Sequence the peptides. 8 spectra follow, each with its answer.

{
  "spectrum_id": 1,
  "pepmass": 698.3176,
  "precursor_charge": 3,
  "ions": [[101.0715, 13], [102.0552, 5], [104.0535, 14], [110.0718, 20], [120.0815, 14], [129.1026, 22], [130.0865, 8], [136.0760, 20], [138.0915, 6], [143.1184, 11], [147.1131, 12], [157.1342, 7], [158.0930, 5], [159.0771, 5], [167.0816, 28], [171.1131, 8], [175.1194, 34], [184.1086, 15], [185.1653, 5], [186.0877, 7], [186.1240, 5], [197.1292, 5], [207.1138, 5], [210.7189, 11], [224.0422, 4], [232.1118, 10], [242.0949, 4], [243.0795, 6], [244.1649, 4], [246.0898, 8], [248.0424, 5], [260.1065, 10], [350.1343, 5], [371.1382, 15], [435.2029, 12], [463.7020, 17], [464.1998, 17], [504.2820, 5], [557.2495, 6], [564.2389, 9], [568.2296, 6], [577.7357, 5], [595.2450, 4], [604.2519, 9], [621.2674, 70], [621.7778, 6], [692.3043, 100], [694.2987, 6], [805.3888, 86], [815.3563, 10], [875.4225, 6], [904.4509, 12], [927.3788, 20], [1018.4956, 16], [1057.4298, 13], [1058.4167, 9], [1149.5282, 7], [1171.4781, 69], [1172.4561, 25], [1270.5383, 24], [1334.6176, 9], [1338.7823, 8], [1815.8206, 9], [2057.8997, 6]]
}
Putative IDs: {"QMQSFHGQMNVLAGEMER": "99%"}
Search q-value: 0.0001; Protein's organism: Bacillus subtilis; Residues whose order the peaks leave open: Q1-M2, Q3-H6, G7-Q8, M16-E17
Assignments: 101.0715 (a(1)), 102.0552 (imm. E), 104.0535 (imm. M), 110.0718 (imm. H), 120.0815 (imm. F), 158.0930 (y(1)-NH3), 175.1194 (y(1)), 186.0877 (int(GQ)), 232.1118 (a(2)), 242.0949 (b(2)-H2O), 243.0795 (b(2)-NH3), 246.0898 (int(MN)), 260.1065 (b(2)), 371.1382 (b(3)-NH3), 435.2029 (y(3)), 463.7020 (b(8)-H2O++), 464.1998 (b(8)-NH3++), 564.2389 (y(4)), 595.2450 (b(10)++), 604.2519 (b(5)-H2O), 621.2674 (y(5)), 692.3043 (y(6)), 805.3888 (y(7)), 904.4509 (y(8)), 927.3788 (b(8)-NH3), 1018.4956 (y(9)), 1057.4298 (b(9)-H2O), 1058.4167 (b(9)-NH3), 1149.5282 (y(10)), 1171.4781 (b(10)-H2O), 1172.4561 (b(10)-NH3), 1270.5383 (b(11)-H2O), 1334.6176 (y(12)), 1815.8206 (y(16)-H2O)

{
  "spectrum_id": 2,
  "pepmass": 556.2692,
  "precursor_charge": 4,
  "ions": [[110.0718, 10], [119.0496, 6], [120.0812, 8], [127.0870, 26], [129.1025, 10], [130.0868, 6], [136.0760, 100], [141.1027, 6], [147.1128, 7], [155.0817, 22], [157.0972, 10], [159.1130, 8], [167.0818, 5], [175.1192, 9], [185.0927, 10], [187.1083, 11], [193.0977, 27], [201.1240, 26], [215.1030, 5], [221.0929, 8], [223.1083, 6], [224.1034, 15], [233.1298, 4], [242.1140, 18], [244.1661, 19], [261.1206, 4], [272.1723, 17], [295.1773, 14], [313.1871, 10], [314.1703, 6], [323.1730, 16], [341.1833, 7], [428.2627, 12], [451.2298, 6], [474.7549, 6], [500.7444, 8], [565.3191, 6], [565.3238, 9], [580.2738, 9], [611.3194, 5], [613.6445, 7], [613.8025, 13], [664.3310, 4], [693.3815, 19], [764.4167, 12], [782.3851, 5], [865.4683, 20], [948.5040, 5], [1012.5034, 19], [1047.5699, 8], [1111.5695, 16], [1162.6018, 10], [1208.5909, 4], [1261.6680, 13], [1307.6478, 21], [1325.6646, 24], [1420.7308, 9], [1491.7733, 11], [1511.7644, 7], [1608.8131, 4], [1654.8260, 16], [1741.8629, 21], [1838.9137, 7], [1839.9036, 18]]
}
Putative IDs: {"DVINEVGGIDVDVPFDFDEK": "90%"}
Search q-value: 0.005; Protein's organism: Bacillus subtilis; Residues whose order the peaks leave open: D1-V2, I3-D10, D12-V13, P14-E19
Assignments: 120.0812 (imm. F), 129.1025 (y(1)-H2O), 130.0868 (y(1)-NH3), 147.1128 (y(1)), 187.1083 (a(2)), 215.1030 (b(2)), 261.1206 (y(4)-NH3++), 1012.5034 (b(10)), 1111.5695 (b(11)), 1208.5909 (b(12)-H2O), 1307.6478 (b(13)-H2O), 1325.6646 (b(13))

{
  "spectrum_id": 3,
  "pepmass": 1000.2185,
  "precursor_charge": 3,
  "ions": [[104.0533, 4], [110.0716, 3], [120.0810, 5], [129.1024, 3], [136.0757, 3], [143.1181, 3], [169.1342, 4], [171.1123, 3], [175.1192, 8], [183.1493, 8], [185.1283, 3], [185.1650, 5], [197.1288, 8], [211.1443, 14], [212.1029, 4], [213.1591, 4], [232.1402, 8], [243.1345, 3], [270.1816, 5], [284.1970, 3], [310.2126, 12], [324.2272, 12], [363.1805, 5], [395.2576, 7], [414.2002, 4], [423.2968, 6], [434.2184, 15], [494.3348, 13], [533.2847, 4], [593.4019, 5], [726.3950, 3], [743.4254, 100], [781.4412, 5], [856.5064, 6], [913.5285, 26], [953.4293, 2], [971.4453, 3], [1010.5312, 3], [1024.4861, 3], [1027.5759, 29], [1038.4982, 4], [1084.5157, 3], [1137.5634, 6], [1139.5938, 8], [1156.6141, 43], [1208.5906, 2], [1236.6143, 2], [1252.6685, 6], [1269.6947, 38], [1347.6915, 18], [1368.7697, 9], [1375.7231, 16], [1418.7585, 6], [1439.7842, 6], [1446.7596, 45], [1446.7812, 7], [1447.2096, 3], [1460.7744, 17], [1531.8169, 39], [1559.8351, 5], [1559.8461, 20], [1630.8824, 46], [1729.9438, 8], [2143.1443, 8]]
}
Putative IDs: {"VPLIAVGSIHSADDALAVIENGIPLVAMGR": "99%"}
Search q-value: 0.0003; Protein's organism: Bacillus subtilis; Residues whose order the peaks leave open: V1-P2, G7-D14, P24-L25
Assignments: 104.0533 (imm. M), 110.0716 (imm. H), 143.1181 (int(AV-CO)), 169.1342 (a(2)), 171.1123 (int(AV)), 175.1192 (y(1)), 183.1493 (int(PL-CO)), 185.1283 (int(IA)), 185.1650 (int(VI-CO)), 197.1288 (b(2)), 211.1443 (int(PL)), 213.1591 (int(VI)), 232.1402 (y(2)), 243.1345 (int(IE)), 284.1970 (int(IAV)), 310.2126 (b(3)), 324.2272 (int(PLI)), 363.1805 (y(3)), 414.2002 (int(IENG)), 423.2968 (b(4)), 434.2184 (y(4)), 494.3348 (b(5)), 533.2847 (y(5)), 593.4019 (b(6)), 726.3950 (y(7)-NH3), 743.4254 (y(7)), 856.5064 (y(8)), 913.5285 (y(9)), 1027.5759 (y(10)), 1139.5938 (y(11)-NH3), 1156.6141 (y(11)), 1252.6685 (y(12)-NH3), 1269.6947 (y(12)), 1368.7697 (y(13)), 1375.7231 (b(14)), 1418.7585 (a(15)), 1446.7596 (b(15)), 1559.8461 (b(16)), 1630.8824 (b(17)), 1729.9438 (b(18)), 2143.1443 (b(22))

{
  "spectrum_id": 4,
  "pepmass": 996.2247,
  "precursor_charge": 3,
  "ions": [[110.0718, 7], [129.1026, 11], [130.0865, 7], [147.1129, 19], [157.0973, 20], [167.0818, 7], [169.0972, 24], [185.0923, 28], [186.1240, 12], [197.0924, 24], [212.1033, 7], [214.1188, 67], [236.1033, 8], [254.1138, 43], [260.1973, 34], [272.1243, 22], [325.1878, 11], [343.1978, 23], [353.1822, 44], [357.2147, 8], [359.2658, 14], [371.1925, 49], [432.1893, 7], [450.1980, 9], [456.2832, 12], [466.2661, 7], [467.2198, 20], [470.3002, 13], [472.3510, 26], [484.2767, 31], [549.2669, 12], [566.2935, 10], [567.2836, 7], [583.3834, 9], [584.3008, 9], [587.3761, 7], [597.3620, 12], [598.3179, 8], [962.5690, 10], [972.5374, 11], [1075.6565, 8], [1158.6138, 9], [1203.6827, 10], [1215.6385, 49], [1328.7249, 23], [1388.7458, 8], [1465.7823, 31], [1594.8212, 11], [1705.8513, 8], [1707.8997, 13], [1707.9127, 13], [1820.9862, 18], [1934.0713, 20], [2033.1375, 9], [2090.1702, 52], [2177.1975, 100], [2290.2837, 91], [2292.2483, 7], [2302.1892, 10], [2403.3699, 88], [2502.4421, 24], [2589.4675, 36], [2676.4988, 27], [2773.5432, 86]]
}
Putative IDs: {"VNPSSVILSGVLLLEHLGWNEAADLVIK": "99%"}
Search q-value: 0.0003; Protein's organism: Bacillus subtilis; Residues whose order the peaks leave open: V1-N2, N20-A23
Assignments: 110.0718 (imm. H), 129.1026 (y(1)-H2O), 130.0865 (y(1)-NH3), 147.1129 (y(1)), 157.0973 (int(GV)), 167.0818 (int(PS-H2O)), 185.0923 (int(PS)), 186.1240 (a(2)), 197.0924 (b(2)-NH3), 212.1033 (int(NP)), 214.1188 (b(2)), 254.1138 (int(PSS-H2O)), 260.1973 (y(2)), 272.1243 (int(PSS)), 357.2147 (int(LSGV)), 359.2658 (y(3)), 371.1925 (int(PSSV)), 472.3510 (y(4)), 484.2767 (int(PSSVI)), 566.2935 (b(6)-H2O), 567.2836 (b(6)-NH3), 584.3008 (b(6)), 587.3761 (y(5)), 597.3620 (int(PSSVIL)), 972.5374 (y(9)), 1158.6138 (y(10)), 1215.6385 (y(11)), 1328.7249 (y(12)), 1465.7823 (y(13)), 1594.8212 (y(14)), 1707.9127 (y(15)), 1820.9862 (y(16)), 1934.0713 (y(17)), 2033.1375 (y(18)), 2090.1702 (y(19)), 2177.1975 (y(20)), 2290.2837 (y(21)), 2403.3699 (y(22)), 2502.4421 (y(23)), 2589.4675 (y(24)), 2676.4988 (y(25)), 2773.5432 (y(26))

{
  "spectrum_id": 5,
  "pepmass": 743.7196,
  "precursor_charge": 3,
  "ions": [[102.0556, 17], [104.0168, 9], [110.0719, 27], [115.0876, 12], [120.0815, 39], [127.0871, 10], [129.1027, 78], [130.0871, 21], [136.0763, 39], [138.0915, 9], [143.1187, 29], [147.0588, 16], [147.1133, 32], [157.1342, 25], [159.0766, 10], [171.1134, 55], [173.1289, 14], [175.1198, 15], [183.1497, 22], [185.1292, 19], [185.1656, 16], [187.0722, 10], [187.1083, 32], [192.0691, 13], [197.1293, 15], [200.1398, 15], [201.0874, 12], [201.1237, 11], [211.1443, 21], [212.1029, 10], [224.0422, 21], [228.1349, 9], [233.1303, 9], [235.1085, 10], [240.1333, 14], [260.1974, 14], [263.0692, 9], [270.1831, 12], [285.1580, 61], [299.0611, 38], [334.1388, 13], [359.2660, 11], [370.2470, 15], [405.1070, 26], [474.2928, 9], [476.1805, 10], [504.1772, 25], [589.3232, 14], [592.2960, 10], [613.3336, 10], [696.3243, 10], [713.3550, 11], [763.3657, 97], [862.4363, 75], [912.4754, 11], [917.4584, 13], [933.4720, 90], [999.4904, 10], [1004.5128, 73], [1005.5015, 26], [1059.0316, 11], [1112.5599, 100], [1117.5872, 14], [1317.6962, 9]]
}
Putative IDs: {"LGNLDAEKAEAIAAVC[+71.0371]DDVLK": "90%"}
Protein's organism: Bacillus subtilis
Assignments: 102.0556 (imm. E), 129.1027 (y(1)-H2O), 130.0871 (y(1)-NH3), 143.1187 (a(2)), 147.1133 (y(1)), 157.1342 (int(AI-CO)), 159.0766 (int(DA-CO)), 171.1134 (b(2)), 185.1292 (int(AI)), 187.0722 (int(DA)), 200.1398 (int(KA)), 201.0874 (int(AE)), 228.1349 (int(NL)), 260.1974 (y(2)), 285.1580 (b(3)), 359.2660 (y(3)), 405.1070 (int(C[+71.0371]DD)), 474.2928 (y(4)), 504.1772 (int(VC[+71.0371]DD)), 589.3232 (y(5)), 613.3336 (b(12)++), 696.3243 (b(7)-NH3), 713.3550 (b(7)), 763.3657 (y(6)), 862.4363 (y(7)), 912.4754 (b(9)), 933.4720 (y(8)), 1004.5128 (y(9)), 1112.5599 (b(11)), 1117.5872 (y(10))

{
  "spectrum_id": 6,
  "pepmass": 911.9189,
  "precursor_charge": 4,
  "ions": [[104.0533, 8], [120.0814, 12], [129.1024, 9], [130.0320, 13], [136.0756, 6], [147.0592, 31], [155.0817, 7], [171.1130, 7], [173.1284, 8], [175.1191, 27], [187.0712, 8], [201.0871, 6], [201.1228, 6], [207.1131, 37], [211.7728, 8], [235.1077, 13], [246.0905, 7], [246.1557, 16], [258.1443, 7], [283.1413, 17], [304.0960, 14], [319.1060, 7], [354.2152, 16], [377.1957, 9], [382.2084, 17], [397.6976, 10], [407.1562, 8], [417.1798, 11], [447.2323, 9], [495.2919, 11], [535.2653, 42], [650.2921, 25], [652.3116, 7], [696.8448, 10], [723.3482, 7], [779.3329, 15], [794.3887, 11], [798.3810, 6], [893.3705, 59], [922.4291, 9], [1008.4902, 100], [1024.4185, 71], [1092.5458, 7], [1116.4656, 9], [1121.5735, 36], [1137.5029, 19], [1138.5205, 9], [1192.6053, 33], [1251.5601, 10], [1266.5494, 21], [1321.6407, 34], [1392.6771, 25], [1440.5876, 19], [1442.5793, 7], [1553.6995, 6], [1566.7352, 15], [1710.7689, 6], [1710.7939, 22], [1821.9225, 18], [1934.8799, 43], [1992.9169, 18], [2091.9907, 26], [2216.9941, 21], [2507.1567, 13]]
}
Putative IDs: {"RAGHTEAAVDLAEAC[+71.0371]GSPGAGVIC[+71.0371]EIMNEDGTMAR": "90%"}
Protein's organism: Bacillus subtilis
Assignments: 104.0533 (imm. M), 155.0817 (int(PG)), 171.1130 (int(AV)), 175.1191 (y(1)), 201.0871 (int(EA)), 246.0905 (int(AC[+71.0371])), 246.1557 (y(2)), 283.1413 (int(PGAG)), 304.0960 (int(C[+71.0371]E)), 319.1060 (int(C[+71.0371]GS)), 377.1957 (y(3)), 382.2084 (int(PGAGV)), 397.6976 (b(8)++), 417.1798 (int(IC[+71.0371]E)), 447.2323 (b(9)++), 495.2919 (int(PGAGVI)), 535.2653 (y(5)), 650.2921 (y(6)), 652.3116 (b(6)), 696.8448 (b(14)++), 723.3482 (b(7)), 779.3329 (y(7)), 794.3887 (b(8)), 893.3705 (y(8)), 1008.4902 (b(10)), 1024.4185 (y(9)), 1121.5735 (b(11)), 1137.5029 (y(10)), 1192.6053 (b(12)), 1266.5494 (y(11)), 1321.6407 (b(13)), 1392.6771 (b(14)), 1440.5876 (y(12)), 1566.7352 (b(15)), 1710.7939 (b(17)), 1934.8799 (y(18)), 1992.9169 (b(21)), 2091.9907 (b(22))

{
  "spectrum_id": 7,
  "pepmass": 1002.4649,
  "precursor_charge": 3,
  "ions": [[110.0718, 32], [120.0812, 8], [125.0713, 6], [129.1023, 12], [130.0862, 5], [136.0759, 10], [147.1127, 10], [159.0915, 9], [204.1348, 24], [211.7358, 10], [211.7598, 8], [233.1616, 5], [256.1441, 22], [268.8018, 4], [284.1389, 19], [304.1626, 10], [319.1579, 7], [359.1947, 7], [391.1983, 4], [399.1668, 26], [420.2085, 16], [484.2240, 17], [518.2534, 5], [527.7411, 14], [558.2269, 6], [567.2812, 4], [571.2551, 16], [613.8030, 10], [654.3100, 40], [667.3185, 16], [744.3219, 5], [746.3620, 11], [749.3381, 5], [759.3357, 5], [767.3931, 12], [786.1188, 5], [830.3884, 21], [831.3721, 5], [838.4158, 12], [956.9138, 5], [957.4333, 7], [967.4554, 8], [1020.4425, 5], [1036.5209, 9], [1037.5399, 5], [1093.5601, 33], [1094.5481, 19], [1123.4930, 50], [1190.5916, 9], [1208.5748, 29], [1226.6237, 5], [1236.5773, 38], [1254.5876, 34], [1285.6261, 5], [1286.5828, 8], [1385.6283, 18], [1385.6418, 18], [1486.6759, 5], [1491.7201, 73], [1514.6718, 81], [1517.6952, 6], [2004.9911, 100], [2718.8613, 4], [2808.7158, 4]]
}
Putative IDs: {"RAFYEYHSSLMEPWDGPTAISFTDGK": "99%"}
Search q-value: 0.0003; Protein's organism: Bacillus subtilis; Residues whose order the peaks leave open: R1-E5, P13-W14, P17-T18
Assignments: 110.0718 (imm. H), 120.0812 (imm. F), 129.1023 (y(1)-H2O), 130.0862 (y(1)-NH3), 136.0759 (imm. Y), 147.1127 (y(1)), 159.0915 (imm. W), 204.1348 (y(2)), 284.1389 (y(5)++), 319.1579 (y(3)), 399.1668 (int(PWD)), 420.2085 (y(4)), 484.2240 (b(7)++), 527.7411 (b(8)++), 567.2812 (y(5)), 571.2551 (b(9)++), 654.3100 (y(6)), 667.3185 (b(5)), 746.3620 (y(14)++), 749.3381 (b(12)-NH3++), 767.3931 (y(7)), 830.3884 (b(6)), 838.4158 (y(8)), 956.9138 (b(15)++), 967.4554 (b(7)), 1036.5209 (y(10)), 1093.5601 (y(11)), 1123.4930 (b(9)-H2O), 1208.5748 (y(12)), 1236.5773 (b(10)-H2O), 1254.5876 (b(10)), 1385.6283 (b(11)), 1486.6759 (a(12)), 1491.7201 (y(14)), 1514.6718 (b(12))

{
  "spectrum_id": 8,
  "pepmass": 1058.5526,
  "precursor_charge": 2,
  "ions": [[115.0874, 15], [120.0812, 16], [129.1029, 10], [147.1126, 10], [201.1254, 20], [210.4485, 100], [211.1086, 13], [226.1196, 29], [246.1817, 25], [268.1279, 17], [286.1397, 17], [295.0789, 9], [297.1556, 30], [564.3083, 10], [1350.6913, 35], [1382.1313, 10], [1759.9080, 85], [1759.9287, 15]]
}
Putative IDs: {"EVGAPQAINQHFLFGNFVK": "90%"}
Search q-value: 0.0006; Protein's organism: Bacillus subtilis; Residues whose order the peaks leave open: E1-G3, P5-I8, N9-F14, G15-F17
Assignments: 120.0812 (imm. F), 129.1029 (y(1)-H2O), 147.1126 (y(1)), 201.1254 (a(2)), 211.1086 (b(2)-H2O), 226.1196 (int(GAP)), 246.1817 (y(2)), 268.1279 (b(3)-H2O), 286.1397 (b(3)), 297.1556 (int(APQ)), 564.3083 (y(5)), 1350.6913 (y(11)), 1759.9287 (y(15))

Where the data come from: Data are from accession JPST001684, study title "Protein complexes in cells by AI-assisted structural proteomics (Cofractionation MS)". The origin of the sample is Bacillus subtilis subsp. subtilis str. 168. Proteolytic enzyme: trypsin. Run on Q Exactive.